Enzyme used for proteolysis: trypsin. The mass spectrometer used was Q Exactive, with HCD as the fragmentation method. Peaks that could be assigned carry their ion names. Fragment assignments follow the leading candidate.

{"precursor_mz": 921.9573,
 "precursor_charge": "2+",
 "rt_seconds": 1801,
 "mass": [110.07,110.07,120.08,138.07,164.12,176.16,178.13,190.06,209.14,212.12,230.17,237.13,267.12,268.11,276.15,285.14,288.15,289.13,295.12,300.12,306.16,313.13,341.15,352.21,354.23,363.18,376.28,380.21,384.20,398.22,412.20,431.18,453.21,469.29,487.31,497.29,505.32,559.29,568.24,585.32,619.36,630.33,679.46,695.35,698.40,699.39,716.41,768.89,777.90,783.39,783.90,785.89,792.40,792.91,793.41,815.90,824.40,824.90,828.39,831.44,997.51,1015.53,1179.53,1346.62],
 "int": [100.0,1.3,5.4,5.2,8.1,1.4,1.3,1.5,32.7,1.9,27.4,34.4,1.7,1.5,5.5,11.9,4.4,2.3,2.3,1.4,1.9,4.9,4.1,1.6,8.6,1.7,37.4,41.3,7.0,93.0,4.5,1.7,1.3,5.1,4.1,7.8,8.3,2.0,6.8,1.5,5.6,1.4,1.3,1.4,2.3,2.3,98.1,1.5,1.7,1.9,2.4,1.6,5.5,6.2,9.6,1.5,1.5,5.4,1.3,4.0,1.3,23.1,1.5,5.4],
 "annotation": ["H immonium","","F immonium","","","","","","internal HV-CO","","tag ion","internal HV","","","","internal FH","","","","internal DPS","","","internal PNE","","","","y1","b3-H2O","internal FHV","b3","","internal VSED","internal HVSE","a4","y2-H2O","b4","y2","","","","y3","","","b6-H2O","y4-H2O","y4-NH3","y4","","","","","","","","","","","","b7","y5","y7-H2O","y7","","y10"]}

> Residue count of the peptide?
14 residues.

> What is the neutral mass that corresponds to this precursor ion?
Evaluating 2 × (m/z − 1.00728) gives 1841.900 Da.

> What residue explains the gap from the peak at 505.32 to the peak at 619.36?
The separation is 114.04, consistent with asparagine (N) at residue mass 114.04.

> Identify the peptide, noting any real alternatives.
LFHVSEDPSDPNEK(tmt) (0.99)

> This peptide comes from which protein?
Glycogen debranching enzyme (Agl, F8VPN4), residues 1338 to 1351.

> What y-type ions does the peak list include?
y1, y2, y3, y4, y5, y7 and y10.

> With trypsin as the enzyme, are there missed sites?
There are none.

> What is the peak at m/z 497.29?
m/z 497.29 corresponds to b4, i.e. the first 4 residues (LFHV), charge 1+.